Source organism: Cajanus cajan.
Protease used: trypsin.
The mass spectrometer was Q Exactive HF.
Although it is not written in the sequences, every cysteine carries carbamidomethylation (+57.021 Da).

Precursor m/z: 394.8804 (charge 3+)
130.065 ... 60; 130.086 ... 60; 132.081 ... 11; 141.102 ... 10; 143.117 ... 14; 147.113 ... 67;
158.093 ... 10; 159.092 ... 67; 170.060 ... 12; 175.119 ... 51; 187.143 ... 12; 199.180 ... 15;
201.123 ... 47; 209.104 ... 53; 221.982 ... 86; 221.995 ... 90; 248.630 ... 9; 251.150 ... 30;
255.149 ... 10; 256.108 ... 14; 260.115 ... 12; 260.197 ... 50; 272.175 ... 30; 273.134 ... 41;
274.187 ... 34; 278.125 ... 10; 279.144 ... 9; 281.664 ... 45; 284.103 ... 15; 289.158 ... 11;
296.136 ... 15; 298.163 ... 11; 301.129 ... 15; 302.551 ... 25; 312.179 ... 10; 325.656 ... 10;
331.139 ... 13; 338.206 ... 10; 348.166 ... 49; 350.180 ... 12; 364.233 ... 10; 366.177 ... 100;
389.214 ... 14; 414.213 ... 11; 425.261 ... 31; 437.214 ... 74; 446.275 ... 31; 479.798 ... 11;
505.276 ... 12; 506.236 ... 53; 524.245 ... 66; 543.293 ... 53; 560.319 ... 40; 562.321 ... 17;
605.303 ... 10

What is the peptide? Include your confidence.
DIHASVNWLK 0.99

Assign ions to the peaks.
y1-NH3	130.086
y1	147.113
imm(W)	159.092
a2	201.123
int HA	209.104
int IH	251.150
y2	260.197
int NW-CO	273.134
int HAS-H2O	278.125
int HAS	296.136
int NW	301.129
b3-H2O	348.166
b3	366.177
int NWL	414.213
b4	437.214
y3	446.275
b5-H2O	506.236
b5	524.245
y4-NH3	543.293
y4	560.319
b6-H2O	605.303

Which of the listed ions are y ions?
y1, y2, y3 and y4.

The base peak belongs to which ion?
That's b3 at m/z 366.177, in other words the first 3 residues (DIH), charge 1+.